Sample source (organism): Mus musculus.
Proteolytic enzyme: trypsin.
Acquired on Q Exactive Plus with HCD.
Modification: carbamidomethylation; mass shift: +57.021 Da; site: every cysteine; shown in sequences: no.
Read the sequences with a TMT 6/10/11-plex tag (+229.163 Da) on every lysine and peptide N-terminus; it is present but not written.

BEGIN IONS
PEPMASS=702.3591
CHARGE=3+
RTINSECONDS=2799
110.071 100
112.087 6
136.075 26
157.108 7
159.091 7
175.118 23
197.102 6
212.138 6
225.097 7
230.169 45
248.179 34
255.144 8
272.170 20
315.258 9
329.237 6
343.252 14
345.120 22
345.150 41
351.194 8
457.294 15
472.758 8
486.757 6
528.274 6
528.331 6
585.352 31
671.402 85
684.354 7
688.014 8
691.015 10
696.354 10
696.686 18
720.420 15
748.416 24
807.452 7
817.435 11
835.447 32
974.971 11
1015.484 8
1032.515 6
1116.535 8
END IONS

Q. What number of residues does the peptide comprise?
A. 16 residues long.

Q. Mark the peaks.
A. y1 175.118 | y2 272.170 | y5^2+ 351.194 | y8 1032.515 | b1 343.252 | b2 457.294 | b3 528.331 | b4 585.352 | b5 748.416 | b6 835.447 | b7^2+ 486.757 | y1-H2O 157.108 | y2-NH3 255.144 | y5-NH3 684.354 | y8-NH3 1015.484 | y9-NH3 1116.535 | b6-H2O 817.435 | b8-H2O^2+ 528.274 | a1 315.258 | a5 720.420 | a6 807.452 | p-H2O^3+ 696.354 | p-NH3^3+ 696.686 | SH-CO internal 197.102 | SH internal 225.097 | immonium H 110.071 | immonium R-NH3 112.087 | immonium Y 136.075 | immonium W 159.091 | cleaved tag 230.169

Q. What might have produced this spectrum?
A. LNAGYSHTTTEWSRPR, probability 99%

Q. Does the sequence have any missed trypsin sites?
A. No missed cleavages.

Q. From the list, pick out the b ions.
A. b1, b2, b3, b4, b5, b6 and b7.